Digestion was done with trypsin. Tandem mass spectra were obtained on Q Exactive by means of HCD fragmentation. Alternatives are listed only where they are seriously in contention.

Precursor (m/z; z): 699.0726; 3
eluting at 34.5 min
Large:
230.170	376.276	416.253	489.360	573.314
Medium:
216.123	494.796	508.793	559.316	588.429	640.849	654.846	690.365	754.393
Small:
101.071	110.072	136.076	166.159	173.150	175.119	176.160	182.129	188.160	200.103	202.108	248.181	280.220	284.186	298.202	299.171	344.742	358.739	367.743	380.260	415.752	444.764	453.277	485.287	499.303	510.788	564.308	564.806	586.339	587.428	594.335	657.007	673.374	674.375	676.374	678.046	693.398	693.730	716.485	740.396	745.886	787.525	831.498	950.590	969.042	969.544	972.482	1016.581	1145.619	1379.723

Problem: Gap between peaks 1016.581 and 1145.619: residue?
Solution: A residue mass of 129.043, that of glutamate (E), matches the observed gap of 129.038.

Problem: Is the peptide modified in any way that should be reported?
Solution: Yes. To report: a TMT 6/10/11-plex tag on the N-terminus, a TMT 6/10/11-plex tag on K1 and a TMT 6/10/11-plex tag on K12.

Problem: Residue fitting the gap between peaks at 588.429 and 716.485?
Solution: The difference is 128.056, which corresponds to glutamine (Q), residue mass 128.059.

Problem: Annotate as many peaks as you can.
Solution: 376.276 = y1 +K[TMT6plex]; 489.360 = y2 +I; 588.429 = y3 +V; 716.485 = y4 +Q; 787.525 = y5 +A; 950.590 = y6 +Y; 587.428 = b1 +[TMT6plex]-K[TMT6plex]; 358.739 = b2^2+ +E; 831.498 = b3 +D; 416.253 = b3^2+; 444.764 = b4^2+ +G; 1016.581 = b5 +Q; 508.793 = b5^2+; 1145.619 = b6 +E; 573.314 = b6^2+; 654.846 = b7^2+ +Y; 1379.723 = b8 +A; 690.365 = b8^2+; 754.393 = b9^2+ +Q; 564.308 = b6-H2O^2+; 564.806 = b6-NH3^2+; 745.886 = b9-NH3^2+; 693.398 = precursor-NH3^3+; 200.103 = AQ internal; 299.171 = AQV internal; 101.071 = imm(Q); 136.076 = imm(Y); 230.170 = cleaved tag; 693.730 = precursor-NH3^3+ isotope

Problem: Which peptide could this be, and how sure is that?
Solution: [TMT6plex]-K[TMT6plex]EDGQEYAQVIK[TMT6plex] (prob. 0.99)